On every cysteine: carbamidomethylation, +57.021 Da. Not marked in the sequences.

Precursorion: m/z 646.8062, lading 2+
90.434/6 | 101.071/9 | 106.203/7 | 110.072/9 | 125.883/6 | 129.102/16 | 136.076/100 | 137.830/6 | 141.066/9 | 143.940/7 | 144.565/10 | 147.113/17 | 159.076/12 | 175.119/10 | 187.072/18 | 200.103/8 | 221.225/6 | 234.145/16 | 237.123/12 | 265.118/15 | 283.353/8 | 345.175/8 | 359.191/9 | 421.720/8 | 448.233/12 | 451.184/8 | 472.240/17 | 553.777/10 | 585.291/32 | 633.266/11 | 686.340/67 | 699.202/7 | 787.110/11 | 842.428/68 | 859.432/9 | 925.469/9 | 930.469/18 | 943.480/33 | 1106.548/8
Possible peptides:
1. GEYTGVTHCLR (confidence 99%)
Modifications: only the fixed ones
Formula: C54H85N17O18S
Theoretical neutral mass: 1291.5979 Da
Matched intensity: 70%
Cleavages seen: 7 of 10
Source protein: Mitochondrial dicarboxylate carrier (slc25a10b, A0A8P4GS38)
Species: Dicentrarchus labrax
Peak identities:
90.434/6 (?) | 101.071/9 (?) | 106.203/7 (?) | 110.072/9 (imm H) | 125.883/6 (?) | 129.102/16 (?) | 136.076/100 (imm Y) | 137.830/6 (?) | 141.066/9 (?) | 143.940/7 (?) | 144.565/10 (?) | 147.113/17 (?) | 159.076/12 (a2) | 175.119/10 (y1) | 187.072/18 (b2) | 200.103/8 (?) | 221.225/6 (?) | 234.145/16 (?) | 237.123/12 (int YT-CO) | 265.118/15 (int YT) | 283.353/8 (?) | 345.175/8 (?) | 359.191/9 (int TGVT) | 421.720/8 (y7²⁺) | 448.233/12 (y3) | 451.184/8 (b4) | 472.240/17 (y8²⁺) | 553.777/10 (y9²⁺) | 585.291/32 (y4) | 633.266/11 (?) | 686.340/67 (y5) | 699.202/7 (?) | 787.110/11 (?) | 842.428/68 (y7) | 859.432/9 (?) | 925.469/9 (y8-H2O) | 930.469/18 (?) | 943.480/33 (y8) | 1106.548/8 (y9)

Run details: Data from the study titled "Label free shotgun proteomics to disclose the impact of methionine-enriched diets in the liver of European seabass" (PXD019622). Source organism: Dicentrarchus labrax. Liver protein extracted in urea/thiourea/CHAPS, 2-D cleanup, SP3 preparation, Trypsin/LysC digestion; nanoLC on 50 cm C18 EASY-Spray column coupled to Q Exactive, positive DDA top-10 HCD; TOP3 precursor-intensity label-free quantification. The sample: material: liver; time: 85 days of feeding. The proteins were cleaved with trypsin. MS used: Q Exactive.